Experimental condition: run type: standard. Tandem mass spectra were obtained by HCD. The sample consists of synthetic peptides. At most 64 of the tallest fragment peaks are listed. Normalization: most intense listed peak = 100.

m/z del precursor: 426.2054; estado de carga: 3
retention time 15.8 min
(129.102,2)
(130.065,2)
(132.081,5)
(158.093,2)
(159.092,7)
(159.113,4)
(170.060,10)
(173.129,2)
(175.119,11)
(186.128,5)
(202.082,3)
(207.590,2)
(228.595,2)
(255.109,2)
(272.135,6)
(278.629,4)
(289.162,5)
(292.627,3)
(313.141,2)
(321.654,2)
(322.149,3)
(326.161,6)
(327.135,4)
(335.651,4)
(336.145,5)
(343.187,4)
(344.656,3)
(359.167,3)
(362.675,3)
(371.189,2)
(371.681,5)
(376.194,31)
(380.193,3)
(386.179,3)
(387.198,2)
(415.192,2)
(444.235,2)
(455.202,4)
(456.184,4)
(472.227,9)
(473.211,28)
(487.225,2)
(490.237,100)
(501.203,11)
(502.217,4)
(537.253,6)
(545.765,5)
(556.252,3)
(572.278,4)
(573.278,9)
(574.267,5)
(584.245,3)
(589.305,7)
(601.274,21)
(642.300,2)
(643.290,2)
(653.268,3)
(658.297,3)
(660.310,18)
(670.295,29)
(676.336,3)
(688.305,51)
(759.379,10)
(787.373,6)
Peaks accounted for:
* 158.093 = y1-17
* 159.092 = imm W
* 175.119 = y1
* 202.082 = NS internal
* 272.135 = y2-17
* 289.162 = y2
* 292.627 = b4-17^2
* 326.161 = b2-17
* 335.651 = b5-18^2
* 336.145 = b5-17^2
* 343.187 = b2
* 344.656 = b5^2
* 359.167 = y3-17
* 376.194 = y3
* 415.192 = REE internal
* 444.235 = a3
* 455.202 = b3-17
* 472.227 = b3
* 473.211 = y4-17
* 490.237 = y4
* 537.253 = y9-17^2
* 545.765 = y9^2
* 572.278 = y5-17
* 573.278 = a4
* 584.245 = b4-17
* 589.305 = y5
* 601.274 = b4
* 660.310 = a5
* 670.295 = b5-18
* 676.336 = y6
* 688.305 = b5
* 759.379 = a6
* 787.373 = b6
Peptide matches: {"WREESVNSNR": "almost certain, 99%"}
Modified residues: none
Formula: C52H81N19O19
Calculated mass: 1275.5956 Da
Error: -1.0 ppm
Explained intensity: 79%
Observed mass: 1275.594 Da
Order taken from the database: none